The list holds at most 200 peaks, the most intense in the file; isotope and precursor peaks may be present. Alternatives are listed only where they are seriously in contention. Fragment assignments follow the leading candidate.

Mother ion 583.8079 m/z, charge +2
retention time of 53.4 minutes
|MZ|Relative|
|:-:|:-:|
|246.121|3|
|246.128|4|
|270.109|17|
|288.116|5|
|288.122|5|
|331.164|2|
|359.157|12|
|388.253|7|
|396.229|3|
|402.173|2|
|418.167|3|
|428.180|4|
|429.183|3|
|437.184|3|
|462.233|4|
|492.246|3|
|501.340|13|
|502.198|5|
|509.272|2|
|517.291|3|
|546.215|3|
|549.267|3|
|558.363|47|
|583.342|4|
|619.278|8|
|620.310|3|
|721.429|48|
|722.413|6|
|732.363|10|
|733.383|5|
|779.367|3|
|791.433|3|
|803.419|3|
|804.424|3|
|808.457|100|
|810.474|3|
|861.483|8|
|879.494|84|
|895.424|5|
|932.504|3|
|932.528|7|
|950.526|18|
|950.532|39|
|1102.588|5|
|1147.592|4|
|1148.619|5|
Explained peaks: 388.25 -> y3; 501.34 -> y4; 558.36 -> y5; 721.43 -> y6; 808.46 -> y7; 879.49 -> y8; 950.53 -> y9; 288.12 -> b3; 359.16 -> b4; 779.37 -> b8; 791.43 -> y7-NH3; 861.48 -> y8-H2O; 932.53 -> y9-H2O; 517.29 -> y10-H2O++; 270.11 -> b3-H2O; 428.18 -> b5-H2O; 331.16 -> a4; 462.23 -> int YGLQ; 429.18 -> b5-H2O iso1
Top hit: DTAASYGLQLK 0.99
Modifications: none; Formula: C51H83N13O18; Precursor error: +2.9 ppm; Explained intensity: 77%; Bonds covered: 7 of 10; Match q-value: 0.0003; Measured neutral mass: 1165.601 Da

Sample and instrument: The proteins had been digested by trypsin. Spectrometer: timsTOF HT.